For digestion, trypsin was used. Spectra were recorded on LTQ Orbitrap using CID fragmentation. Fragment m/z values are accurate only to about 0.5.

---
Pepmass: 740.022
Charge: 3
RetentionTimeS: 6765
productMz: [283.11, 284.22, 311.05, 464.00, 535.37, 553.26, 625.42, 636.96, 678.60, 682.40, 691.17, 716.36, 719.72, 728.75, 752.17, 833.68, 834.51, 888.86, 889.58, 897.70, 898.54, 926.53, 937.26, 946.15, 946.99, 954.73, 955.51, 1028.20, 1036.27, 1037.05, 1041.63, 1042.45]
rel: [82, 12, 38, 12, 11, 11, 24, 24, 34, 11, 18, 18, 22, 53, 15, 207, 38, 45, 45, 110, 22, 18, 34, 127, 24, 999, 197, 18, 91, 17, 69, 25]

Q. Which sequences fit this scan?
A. FYNQYFNTVDDFEKLFK
Conf.: almost certain, 99%

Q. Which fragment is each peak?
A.
  954.73 y15++
  833.68 y13++ or b13-H2O++
  897.70 y14++ or b14-H2O++
  1036.27 y16++
  283.11 a2
  1041.63 y8
  311.05 b2
  678.60 y11++
  1042.45 y8 isotope
  636.96 y15+++
  716.36 b5
  553.26 b4

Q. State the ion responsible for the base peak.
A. The signal at m/z 954.73 corresponds to y15++, namely the last 15 residues (NQYFNTVDDFEKLFK), charge 2+.